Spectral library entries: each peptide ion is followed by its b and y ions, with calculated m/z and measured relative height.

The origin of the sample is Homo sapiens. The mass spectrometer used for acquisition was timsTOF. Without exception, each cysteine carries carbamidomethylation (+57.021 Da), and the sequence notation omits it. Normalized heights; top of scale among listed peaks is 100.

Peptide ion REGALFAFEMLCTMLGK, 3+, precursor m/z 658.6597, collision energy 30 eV
446.74 100 b8++
541.76 59 y9++
549.31 32 y5
674.36 41 b6
709.34 72 y6
745.40 76 b7
822.42 54 y7
892.47 44 b8
953.46 55 y8
1021.51 37 b9
1082.50 37 y9
1152.55 49 b10

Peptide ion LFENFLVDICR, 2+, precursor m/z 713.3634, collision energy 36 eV
261.16 7 b2
335.15 7 y2
390.20 17 b3
448.23 26 y3
504.25 15 b4
563.26 27 y4
651.31 11 b5
662.33 100 y5
764.40 6 b6
775.41 64 y6
863.47 11 b7
922.48 21 y7
978.49 9 b8
1036.52 20 y8
1091.58 5 b9
1165.57 18 y9
1312.64 6 y10

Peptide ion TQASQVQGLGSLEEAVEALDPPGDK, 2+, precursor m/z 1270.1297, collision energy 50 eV
416.21 35 y4
513.27 78 y5
516.24 48 b5
615.31 72 b6
628.29 82 y6
741.38 100 y7
812.41 36 y8
913.47 44 b9
941.46 72 y9
1040.53 24 y10
1057.53 61 b11
1482.73 30 y14
1626.79 73 y16

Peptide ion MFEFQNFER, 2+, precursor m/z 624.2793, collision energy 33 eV
279.12 55 b2
408.16 88 b3
451.23 77 y3
565.27 62 y4
693.33 50 y5
840.40 100 y6
969.44 75 y7
1116.51 33 y8

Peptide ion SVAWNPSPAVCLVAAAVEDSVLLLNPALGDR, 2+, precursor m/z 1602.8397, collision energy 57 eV
558.27 84 b5
628.34 83 y6
742.35 63 b7
742.38 100 y7
855.47 100 y8
968.55 63 y9
1382.76 84 y13

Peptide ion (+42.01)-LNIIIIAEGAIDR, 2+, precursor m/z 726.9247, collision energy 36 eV
270.14 26 b2
290.15 12 y2
383.23 100 b3
403.23 19 y3
474.27 52 y4
496.31 79 b4
531.29 46 y5
609.40 49 b5
660.33 41 y6
722.48 31 b6
731.37 36 y7
793.52 14 b7
844.45 48 y8
922.56 15 b8
957.54 39 y9
1070.62 87 y10
1183.70 41 y11

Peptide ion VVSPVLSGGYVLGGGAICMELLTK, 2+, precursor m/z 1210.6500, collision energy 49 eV
482.30 100 b5
595.38 92 b6
682.41 69 b7
734.41 39 y6
796.46 54 b9
894.44 70 y7
959.52 96 b10
1007.53 46 y8
1058.59 65 b11
1171.67 88 b12
1228.69 43 b13
1249.63 90 y12
1461.78 92 y14
1526.86 57 b17